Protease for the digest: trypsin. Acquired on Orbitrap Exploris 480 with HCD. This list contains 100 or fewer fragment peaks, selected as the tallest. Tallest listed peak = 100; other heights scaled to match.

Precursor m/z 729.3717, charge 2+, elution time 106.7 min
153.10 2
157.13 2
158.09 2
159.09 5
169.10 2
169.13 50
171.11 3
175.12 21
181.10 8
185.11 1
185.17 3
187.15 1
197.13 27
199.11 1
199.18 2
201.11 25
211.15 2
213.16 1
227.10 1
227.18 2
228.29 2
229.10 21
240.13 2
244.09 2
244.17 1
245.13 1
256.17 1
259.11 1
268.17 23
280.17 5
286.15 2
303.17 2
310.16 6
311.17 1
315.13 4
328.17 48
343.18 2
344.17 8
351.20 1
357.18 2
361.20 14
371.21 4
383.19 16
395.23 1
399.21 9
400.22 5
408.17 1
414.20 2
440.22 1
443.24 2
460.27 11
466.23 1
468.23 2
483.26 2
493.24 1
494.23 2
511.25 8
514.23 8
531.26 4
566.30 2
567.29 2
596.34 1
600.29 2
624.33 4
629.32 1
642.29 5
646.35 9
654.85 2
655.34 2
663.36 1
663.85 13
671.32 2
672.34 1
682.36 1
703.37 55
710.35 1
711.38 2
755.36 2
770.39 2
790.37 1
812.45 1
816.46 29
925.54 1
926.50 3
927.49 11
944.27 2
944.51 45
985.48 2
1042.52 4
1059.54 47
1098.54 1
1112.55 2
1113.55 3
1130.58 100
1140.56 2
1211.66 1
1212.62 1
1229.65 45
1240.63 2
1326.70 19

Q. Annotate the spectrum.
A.
ion	m/z
y1 +R	175.12
y2 +W	361.20
y3 +V	460.27
y4 +W	646.35
y5 +G	703.37
y6 +I	816.46
y7 +Q	944.51
y8 +D	1059.54
y9 +A	1130.58
y10 +V	1229.65
y11 +P	1326.70
y11^2	663.85
b2 +MP	229.10
b3 +V	328.17
b4 +A	399.21
b5 +D	514.23
b6 +Q	642.29
y1-NH3	158.09
y2-NH3	344.17
y3-NH3	443.24
y4-NH3	629.32
y6-NH3^2	400.22
y7-NH3	927.49
y8-NH3	1042.52
y9-NH3	1113.55
y10-NH3	1212.62
y11-H2O^2	654.85
y11-NH3^2	655.34
b3-H2O	310.16
a2	201.11
a4	371.21
internal PV-CO	169.13
internal VA	171.11
internal PV	197.13
internal PVA	268.17
internal ADQ	315.13
internal GWV	343.18
internal PVAD	383.19
internal VADQ	414.20
internal PVADQ	511.25
W immonium	159.09

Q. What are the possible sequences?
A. MPVADQIGWVWR, confident, 99%